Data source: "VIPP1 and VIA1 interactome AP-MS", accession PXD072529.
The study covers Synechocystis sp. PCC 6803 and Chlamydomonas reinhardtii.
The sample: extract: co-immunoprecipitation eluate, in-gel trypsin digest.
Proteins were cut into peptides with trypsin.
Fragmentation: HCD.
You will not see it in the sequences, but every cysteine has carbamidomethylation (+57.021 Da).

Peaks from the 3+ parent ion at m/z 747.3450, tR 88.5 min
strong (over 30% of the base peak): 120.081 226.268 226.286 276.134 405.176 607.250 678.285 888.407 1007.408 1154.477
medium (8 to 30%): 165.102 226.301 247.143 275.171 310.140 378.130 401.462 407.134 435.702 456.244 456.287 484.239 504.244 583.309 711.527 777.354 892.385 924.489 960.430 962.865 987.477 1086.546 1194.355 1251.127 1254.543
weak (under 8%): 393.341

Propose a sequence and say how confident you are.
#1 FQEVPETGVVFDDVAGCDGAK (0.99)

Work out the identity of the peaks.
275.171: y3, 607.250: y6, 678.285: y7, 777.354: y8, 892.385: y9, 1007.408: y10, 1154.477: y11, 276.134: b2, 405.176: b3, 504.244: b4, 888.407: b8, 987.477: b9, 1086.546: b10, 247.143: internal VF, 378.130: internal FDD, 484.239: internal PETGV, 583.309: internal PETGVV, 120.081: immonium F

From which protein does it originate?
AAA+ ATPase domain-containing protein (CHLRE_12g485800v5, A8IL08, Chlamydomonas reinhardtii), residues 249 to 269.

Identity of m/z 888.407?
Ion b8 is the peak at m/z 888.407: the first 8 residues (FQEVPETG), charge 1+.